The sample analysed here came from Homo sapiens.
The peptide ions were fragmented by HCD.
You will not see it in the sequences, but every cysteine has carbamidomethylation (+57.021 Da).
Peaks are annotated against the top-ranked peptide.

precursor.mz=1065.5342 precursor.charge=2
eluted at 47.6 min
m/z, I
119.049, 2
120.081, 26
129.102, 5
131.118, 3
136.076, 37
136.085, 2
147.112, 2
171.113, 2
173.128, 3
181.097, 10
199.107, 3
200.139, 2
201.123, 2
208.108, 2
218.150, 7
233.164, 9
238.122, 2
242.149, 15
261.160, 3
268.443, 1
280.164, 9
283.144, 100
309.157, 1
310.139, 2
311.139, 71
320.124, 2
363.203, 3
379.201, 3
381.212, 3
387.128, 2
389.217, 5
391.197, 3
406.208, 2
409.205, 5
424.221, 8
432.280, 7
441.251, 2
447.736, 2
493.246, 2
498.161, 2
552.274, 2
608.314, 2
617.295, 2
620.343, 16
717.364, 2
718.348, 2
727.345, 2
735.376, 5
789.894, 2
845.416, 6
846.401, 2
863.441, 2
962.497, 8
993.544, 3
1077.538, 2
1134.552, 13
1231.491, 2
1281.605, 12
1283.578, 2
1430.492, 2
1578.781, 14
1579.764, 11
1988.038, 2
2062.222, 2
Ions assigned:
120.081,F immonium
129.102,y1-H2O
136.076,Y immonium
147.112,y1
171.113,int. PT-CO
181.097,int. PT-H2O
199.107,int. PT
200.139,y2-H2O
201.123,y2-NH3
218.150,y2
233.164,int. FI-CO
242.149,int. IQ
261.160,int. FI
283.144,a2
311.139,b2
320.124,int. FGD
389.217,int. FIQ
406.208,b3-H2O
424.221,b3
432.280,y4
552.274,b4
617.295,int. PTVFGD
620.343,y6
717.364,y7-H2O
718.348,y7-NH3
735.376,y7
789.894,y15 2+
845.416,y8-H2O
846.401,y8-NH3
962.497,y9
1134.552,y11
1281.605,y12
1578.781,y15
Suggested sequence: YFIQPTVFGDVQDGMTIAK
Reliability: 0.99
Mods: none
Elemental formula: C98H148N22O29S
Theoretical neutral mass: 2129.0503 Da
Error: +1.7 ppm
Share of listed intensity explained: 83%
From protein: Aldehyde dehydrogenase, mitochondrial (ALDH2, P05091)
Protein positions: 396-414
Organism: Homo sapiens